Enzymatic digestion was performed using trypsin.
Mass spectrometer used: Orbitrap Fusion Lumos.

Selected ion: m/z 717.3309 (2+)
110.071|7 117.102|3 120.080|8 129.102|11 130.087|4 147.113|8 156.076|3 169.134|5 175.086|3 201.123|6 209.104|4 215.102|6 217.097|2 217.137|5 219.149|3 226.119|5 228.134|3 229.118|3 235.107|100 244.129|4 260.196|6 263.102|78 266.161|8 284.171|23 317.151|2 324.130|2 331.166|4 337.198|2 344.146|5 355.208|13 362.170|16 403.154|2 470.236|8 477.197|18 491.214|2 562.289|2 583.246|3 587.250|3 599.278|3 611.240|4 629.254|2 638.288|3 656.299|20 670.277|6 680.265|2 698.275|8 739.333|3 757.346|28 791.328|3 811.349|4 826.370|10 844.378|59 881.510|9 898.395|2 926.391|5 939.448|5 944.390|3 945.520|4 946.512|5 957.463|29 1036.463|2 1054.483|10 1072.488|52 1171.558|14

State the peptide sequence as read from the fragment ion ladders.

Given a precursor m/z of 717.3309 and a charge of 2+, the neutral mass equals 1432.647 Da.

y ladder, starting at 19.018 for water plus a proton, read from the C-terminus:
y1 147.113: +128.095 = K
y2 284.171: +137.058 = H
y3 355.208: +71.037 = A
y4 470.236: +115.028 = D
y5 599.278: +129.042 = E
y6 656.299: +57.021 = G
y7 757.346: +101.047 = T
y8 844.378: +87.032 = S
y9 957.463: +113.085 = L/I
y10 1072.488: +115.025 = D
y11 1171.558: +99.070 = V
Taking the last y ion from MH+ leaves 262.10 = a gap (could be D + F, or M + M, in either order)

b ladder, read from the N-terminal end, beginning with a proton (1.007):
b2 263.102: +262.095 = a gap (could be D + F, or M + M, in either order)
b3 362.170: +99.068 = V
b4 477.197: +115.027 = D

Together the steps give <gap 262.095>VDLSTGEDAHK, with each open stretch written as its mass. I and L are not distinguished.

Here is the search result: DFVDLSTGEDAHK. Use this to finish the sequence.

The gap of 262.095 is DF, calculated 262.095.
The peptide's calculated mass is 1432.647 Da.

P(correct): 0.99
What each peak is:
235.107 a2
263.102 b2
844.378 y8
1072.488 y10
957.463 y9
757.346 y7
284.171 y2
656.299 y6
477.197 b4
362.170 b3
1171.558 y11
355.208 y3
129.102 y1-H2O
1054.483 y10-H2O
826.370 y8-H2O
147.113 y1
266.161 y2-H2O
470.236 y4
120.080 imm(F)
110.071 imm(H)
201.123 int LS
215.102 int VD
939.448 y9-H2O
209.104 int AH
130.087 y1-NH3
229.118 int DL
599.278 y5
638.288 y6-H2O
739.333 y7-H2O
337.198 y3-H2O
324.130 int DAH